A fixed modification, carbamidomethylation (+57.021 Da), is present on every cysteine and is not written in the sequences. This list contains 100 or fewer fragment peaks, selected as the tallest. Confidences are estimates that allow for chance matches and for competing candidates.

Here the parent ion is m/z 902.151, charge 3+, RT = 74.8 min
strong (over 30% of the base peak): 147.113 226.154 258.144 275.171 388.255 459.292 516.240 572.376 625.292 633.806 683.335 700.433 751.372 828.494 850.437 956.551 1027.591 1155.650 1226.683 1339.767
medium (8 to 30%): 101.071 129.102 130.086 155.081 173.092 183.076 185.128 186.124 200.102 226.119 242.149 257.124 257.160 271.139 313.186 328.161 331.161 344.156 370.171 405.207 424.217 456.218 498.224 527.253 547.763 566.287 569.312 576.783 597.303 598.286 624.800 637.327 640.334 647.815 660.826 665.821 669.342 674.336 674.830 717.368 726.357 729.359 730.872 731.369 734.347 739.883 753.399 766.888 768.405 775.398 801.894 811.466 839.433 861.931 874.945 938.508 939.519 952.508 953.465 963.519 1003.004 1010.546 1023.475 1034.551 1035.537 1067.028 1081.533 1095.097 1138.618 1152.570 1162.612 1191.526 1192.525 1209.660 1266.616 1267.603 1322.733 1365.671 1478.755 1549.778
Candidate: ATASGQPKPDQANVLAQAQQQIALQK [secure]
Formula: C115H194N36O39
Calculated monoisotopic mass: 2703.4304 Da
Share of listed intensity explained: 78%
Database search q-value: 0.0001
Neutral mass: 2703.431 Da
Order taken from the database: A1-T2, A3-S4, G5-Q6, P7-D10
Assignments: 101.071 is Q immonium | 129.102 is y1-18 | 130.086 is y1-17 | 147.113 is y1 | 155.081 is b2-18 | 173.092 is b2 | 185.128 is int LA | 200.102 is int QA | 226.119 is b3-18 | 226.154 is int PK | 242.149 is int QI | 257.124 is int QQ | 257.160 is y2-18 | 258.144 is y2-17 | 271.139 is int AQA | 275.171 is y2 | 313.186 is int LAQ | 328.161 is int QAQ | 331.161 is b4 | 344.156 is int ASGQ | 370.171 is b5-18 | 388.255 is y3 | 456.218 is int QAQQ | 459.292 is y4 | 498.224 is b6-18 | 516.240 is b6 | 572.376 is y5 | 576.783 is b12^2 | 624.800 is b13-18^2 | 625.292 is b13-17^2 | 633.806 is b13^2 | 637.327 is int PKPDQA | 674.336 is b14-18^2 | 674.830 is b14-17^2 | 683.335 is b14^2 | 700.433 is y6 | 730.872 is b15-18^2 | 731.369 is b15-17^2 | 739.883 is b15^2 | 766.888 is b16-17^2 | 775.398 is b16^2 | 811.466 is y7-17 | 828.494 is y7 | 839.433 is b17^2 | 874.945 is b18^2 | 939.519 is y8-17 | 953.465 is b10 | 956.551 is y8 | 1003.004 is b20^2 | 1027.591 is y9 | 1067.028 is b21^2 | 1081.533 is b11 | 1095.097 is y20^2 | 1138.618 is y10-17 | 1152.570 is b12 | 1155.650 is y10 | 1209.660 is y11-17 | 1226.683 is y11 | 1266.616 is b13 | 1322.733 is y12-17 | 1339.767 is y12 | 1365.671 is b14 | 1478.755 is b15 | 1549.778 is b16

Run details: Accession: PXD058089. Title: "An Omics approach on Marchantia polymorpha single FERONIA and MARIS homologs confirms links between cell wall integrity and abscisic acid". Species sampled: Marchantia polymorpha. Sample details: run type: fraction series; material: thallus with rhizoids; pooled conditions: Tak-1, Tak-2, Mpfer-1, Mpmri-1; extract: strong cation exchange fractionation; fraction: SCX fraction 6. Proteolysis was carried out with trypsin. Fragment spectra were generated by HCD and measured on Q Exactive Plus.